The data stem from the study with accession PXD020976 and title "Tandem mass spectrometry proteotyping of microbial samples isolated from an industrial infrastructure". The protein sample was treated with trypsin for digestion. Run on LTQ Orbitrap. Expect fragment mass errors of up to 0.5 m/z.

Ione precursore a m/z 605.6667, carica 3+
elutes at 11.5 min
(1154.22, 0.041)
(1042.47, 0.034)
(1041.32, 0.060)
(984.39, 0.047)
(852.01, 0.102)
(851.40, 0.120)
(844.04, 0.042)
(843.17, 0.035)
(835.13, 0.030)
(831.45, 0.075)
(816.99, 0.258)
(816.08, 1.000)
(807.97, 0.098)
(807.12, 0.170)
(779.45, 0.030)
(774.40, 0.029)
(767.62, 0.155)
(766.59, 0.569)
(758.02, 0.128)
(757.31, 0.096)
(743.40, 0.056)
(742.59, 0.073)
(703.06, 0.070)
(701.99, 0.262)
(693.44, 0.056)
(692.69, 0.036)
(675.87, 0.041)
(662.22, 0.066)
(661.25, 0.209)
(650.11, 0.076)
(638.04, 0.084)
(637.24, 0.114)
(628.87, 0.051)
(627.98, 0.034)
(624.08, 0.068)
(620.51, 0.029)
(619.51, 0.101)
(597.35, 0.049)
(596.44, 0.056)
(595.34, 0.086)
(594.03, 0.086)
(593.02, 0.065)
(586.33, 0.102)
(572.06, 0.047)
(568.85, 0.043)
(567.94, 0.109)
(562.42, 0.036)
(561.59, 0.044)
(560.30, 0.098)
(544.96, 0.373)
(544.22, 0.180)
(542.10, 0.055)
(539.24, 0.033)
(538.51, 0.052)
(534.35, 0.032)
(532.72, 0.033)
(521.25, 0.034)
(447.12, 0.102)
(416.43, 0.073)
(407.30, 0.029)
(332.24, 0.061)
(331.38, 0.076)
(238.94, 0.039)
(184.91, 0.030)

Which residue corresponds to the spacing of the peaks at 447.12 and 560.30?
They sit 113.18 apart, and that matches leucine or isoleucine (L/I) (residue mass 113.08).

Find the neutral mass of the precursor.
Using (m/z − 1.00728) × 3, the mass is 1813.978 Da.

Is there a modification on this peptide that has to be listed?
None.

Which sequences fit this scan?
1. LAVEEANKEGLTIDGKK 0.99

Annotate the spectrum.
ion	m/z
b2	184.91
y8(2+)	416.43
y4	447.12
b10(2+)	521.25
b5	542.10
y10(2+)	544.96
y5	560.30
y16(3+)	567.94
b6-H2O	595.34
b12-H2O(2+)	619.51
y12(2+)	637.24
y6	661.25
y6+i	662.22
y13(2+)	701.99
y7-NH3 or y14-H2O(2+)	757.31
y14(2+)	766.59
y7	774.40
y15-H2O(2+)	807.12
y15(2+)	816.08
y8	831.45
b16(2+)	835.13
y16(2+)	851.40
b9	984.39
b10	1041.32
b10+i	1042.47